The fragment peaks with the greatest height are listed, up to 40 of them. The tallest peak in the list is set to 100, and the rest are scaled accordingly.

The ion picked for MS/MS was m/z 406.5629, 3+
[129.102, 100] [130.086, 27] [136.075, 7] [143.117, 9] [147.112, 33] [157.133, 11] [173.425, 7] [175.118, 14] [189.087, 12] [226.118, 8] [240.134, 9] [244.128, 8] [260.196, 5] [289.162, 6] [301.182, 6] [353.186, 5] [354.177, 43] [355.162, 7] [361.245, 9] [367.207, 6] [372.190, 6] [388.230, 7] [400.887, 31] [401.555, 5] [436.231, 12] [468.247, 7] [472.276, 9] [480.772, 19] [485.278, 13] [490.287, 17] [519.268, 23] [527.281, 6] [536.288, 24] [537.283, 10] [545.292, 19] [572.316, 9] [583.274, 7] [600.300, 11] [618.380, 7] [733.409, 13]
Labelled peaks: 147.11 [y1] | 260.20 [y2] | 361.25 [y3] | 490.29 [y4] | 618.38 [y5] | 733.41 [y6] | 367.21 [y6++] | 480.77 [y9++] | 545.29 [y10++] | 372.19 [b4] | 485.28 [b5] | 600.30 [b6] | 536.29 [b10++] | 129.10 [y1-H2O] | 130.09 [y1-NH3] | 472.28 [y4-H2O] | 301.18 [y5-NH3++] | 240.13 [b2-H2O] | 354.18 [b4-H2O] | 355.16 [b4-NH3] | 468.25 [b5-NH3] | 583.27 [b6-NH3] | 527.28 [b10-H2O++] | 400.89 [prec-NH3+++] | 244.13 [DK internal]
Best match: KEGGIDKETLK
Estimated confidence: almost certain, 99%
Close rivals: none
Chemical formula: C52H92N14O19
Calculated mass: 1216.6663 Da
Precursor mass error: +0.5 ppm
Intensity explained: 75%
Cleavages seen: 9 of 10
Residues the ladder does not order: none

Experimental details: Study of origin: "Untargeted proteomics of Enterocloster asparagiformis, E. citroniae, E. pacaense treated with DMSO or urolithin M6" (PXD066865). Sample conditions: material: cell lysate; treatment: vehicle (DMSO); time: 4 h. Protease: trypsin. Note that the instrument was Orbitrap Fusion.